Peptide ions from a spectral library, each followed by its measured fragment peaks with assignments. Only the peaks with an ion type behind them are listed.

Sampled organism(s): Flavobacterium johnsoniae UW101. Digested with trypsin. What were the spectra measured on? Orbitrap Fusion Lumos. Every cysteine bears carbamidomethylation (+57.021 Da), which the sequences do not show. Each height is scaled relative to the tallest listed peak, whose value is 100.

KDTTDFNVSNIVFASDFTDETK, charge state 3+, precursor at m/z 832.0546
200.14	18	internal NI-CO
202.08	22	internal SN
228.13	22	internal NI
315.16	20	internal SNI
492.23	33	y_4
561.25	22	b_5
593.27	22	y_5
708.32	30	b_6
740.34	39	y_6
822.36	66	b_7
855.37	27	y_7
921.43	31	b_8
942.40	87	y_8
1013.44	83	y_9
1105.47	22	b_10-NH3
1122.50	93	b_10
1160.50	100	y_10
1235.58	28	b_11
1236.59	31	b_11 13C
1259.57	44	y_11
Assignment confidence: 0.99

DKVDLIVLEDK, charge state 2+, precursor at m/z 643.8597
129.10	100	y_1-H2O
130.09	11	y_1-NH3
147.11	18	y_1
213.16	10	internal IV
226.12	62	b_2-H2O
243.13	10	internal LE
244.13	28	b_2
262.14	35	y_2
325.19	22	b_3-H2O
326.17	10	b_3-NH3
328.18	15	internal VDL
342.20	27	internal DLI
343.20	26	b_3
373.17	16	y_3-H2O
391.18	17	y_3
441.27	31	internal VDLI
458.22	10	b_4
504.26	36	y_4
603.33	19	y_5
716.41	22	y_6
829.50	9	y_7
944.53	40	y_8
1043.59	31	y_9
Assignment confidence: 0.99

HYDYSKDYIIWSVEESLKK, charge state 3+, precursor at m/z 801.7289
159.09	53	Imm-W
251.10	26	internal YS
273.13	67	a_2
275.21	37	y_2
279.10	28	internal YD
301.13	88	b_2
328.11	19	internal EES-H2O
346.12	15	internal EES
398.14	21	b_3-H2O
416.15	34	b_3
446.18	26	b_7-H2O++
455.19	39	b_7++
475.32	34	y_4
536.72	47	b_8++
579.22	32	b_4
593.26	16	b_9++
604.36	27	y_5
648.24	15	b_5-H2O
666.25	26	b_5
733.40	34	y_6
794.34	23	b_6
832.47	29	y_7
891.36	32	b_7-H2O
909.37	32	b_7
919.50	86	y_8
1072.43	22	b_8
1087.57	16	y_9-H2O
1105.58	100	y_9
1185.51	27	b_9
1218.67	57	y_10
Assignment confidence: 0.99